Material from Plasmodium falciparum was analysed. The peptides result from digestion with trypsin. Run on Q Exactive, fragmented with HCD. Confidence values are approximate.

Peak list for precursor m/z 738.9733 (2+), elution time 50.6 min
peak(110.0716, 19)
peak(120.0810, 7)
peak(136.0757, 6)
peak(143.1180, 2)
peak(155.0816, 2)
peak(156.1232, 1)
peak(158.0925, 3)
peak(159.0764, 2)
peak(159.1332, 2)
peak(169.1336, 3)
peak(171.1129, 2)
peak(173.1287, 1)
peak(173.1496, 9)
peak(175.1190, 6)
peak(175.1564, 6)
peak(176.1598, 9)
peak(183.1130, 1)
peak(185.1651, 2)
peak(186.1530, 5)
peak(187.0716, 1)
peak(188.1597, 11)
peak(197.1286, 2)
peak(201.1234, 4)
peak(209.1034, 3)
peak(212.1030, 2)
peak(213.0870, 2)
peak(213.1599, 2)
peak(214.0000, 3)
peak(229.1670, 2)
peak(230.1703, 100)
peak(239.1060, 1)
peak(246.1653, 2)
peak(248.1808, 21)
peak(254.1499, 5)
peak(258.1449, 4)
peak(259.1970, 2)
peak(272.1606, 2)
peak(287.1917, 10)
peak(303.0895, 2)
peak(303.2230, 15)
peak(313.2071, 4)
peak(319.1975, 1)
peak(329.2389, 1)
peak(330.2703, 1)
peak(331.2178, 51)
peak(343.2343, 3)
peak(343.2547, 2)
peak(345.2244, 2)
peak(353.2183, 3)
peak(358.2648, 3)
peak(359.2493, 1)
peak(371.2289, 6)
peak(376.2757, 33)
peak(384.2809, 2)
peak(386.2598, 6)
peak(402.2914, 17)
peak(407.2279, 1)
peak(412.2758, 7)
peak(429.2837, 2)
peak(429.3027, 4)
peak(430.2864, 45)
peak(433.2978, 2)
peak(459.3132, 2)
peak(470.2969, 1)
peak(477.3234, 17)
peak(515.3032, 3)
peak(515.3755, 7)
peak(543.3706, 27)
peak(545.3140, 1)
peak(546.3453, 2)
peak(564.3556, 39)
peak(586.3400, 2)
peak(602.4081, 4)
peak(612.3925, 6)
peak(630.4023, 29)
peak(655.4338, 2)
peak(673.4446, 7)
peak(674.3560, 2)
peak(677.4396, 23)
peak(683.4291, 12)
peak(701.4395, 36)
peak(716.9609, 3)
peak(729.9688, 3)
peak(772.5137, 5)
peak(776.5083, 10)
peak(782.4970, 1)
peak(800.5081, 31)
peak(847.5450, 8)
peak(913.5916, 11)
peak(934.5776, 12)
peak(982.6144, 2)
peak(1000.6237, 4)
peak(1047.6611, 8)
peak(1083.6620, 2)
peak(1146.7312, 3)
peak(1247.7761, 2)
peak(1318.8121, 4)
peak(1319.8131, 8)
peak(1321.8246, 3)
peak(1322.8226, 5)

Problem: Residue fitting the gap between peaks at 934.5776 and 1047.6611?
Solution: For a gap of 113.0835, the match is leucine or isoleucine (L/I), with residue mass 113.0841.

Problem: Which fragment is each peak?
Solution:
376.2757  y1 +K(+229.16)
477.3234  y2 +T
564.3556  y3 +S
677.4396  y4 +I
776.5083  y5 +V
847.5450  y6 +A
934.5776  y7 +S
1047.6611  y8 +L
1146.7312  y9 +V
331.2178  b1 +(+229.16)-T
430.2864  b2 +V
543.3706  b3 +L
630.4023  b4 +S
701.4395  b5 +A
800.5081  b6 +V
913.5916  b7 +I
1000.6237  b8 +S
358.2648  y1-H2O
359.2493  y1-NH3
459.3132  y2-H2O
546.3453  y3-H2O
412.2758  b2-H2O
612.3925  b4-H2O
683.4291  b5-H2O
782.4970  b6-H2O
982.6144  b8-H2O
1083.6620  b9-H2O
303.2230  a1
402.2914  a2
515.3755  a3
602.4081  a4
673.4446  a5
772.5137  a6
729.9688  precursor-H2O 2+
143.1180  int AV-CO
159.0764  int SA
171.1129  int AV
173.1287  int LS-CO
183.1130  int LS-H2O
185.1651  int VL-CO
201.1234  int LS
213.1599  int VL
254.1499  int LSA-H2O
258.1449  int SAV
272.1606  int LSA
371.2289  int VLSA
230.1703  intact tag

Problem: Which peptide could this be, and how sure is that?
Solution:
#1 (+229.16)-TVLSAVISTK(+229.16)	0.99

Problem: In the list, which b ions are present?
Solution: b1, b2, b3, b4, b5, b6, b7 and b8.

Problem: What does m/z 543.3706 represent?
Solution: m/z 543.3706 is assigned as b3, that is, the first 3 residues (TVL), charge 1+.

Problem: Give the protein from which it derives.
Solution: Coatomer subunit delta (delta-COP, Q8MV47), residues 2 to 11.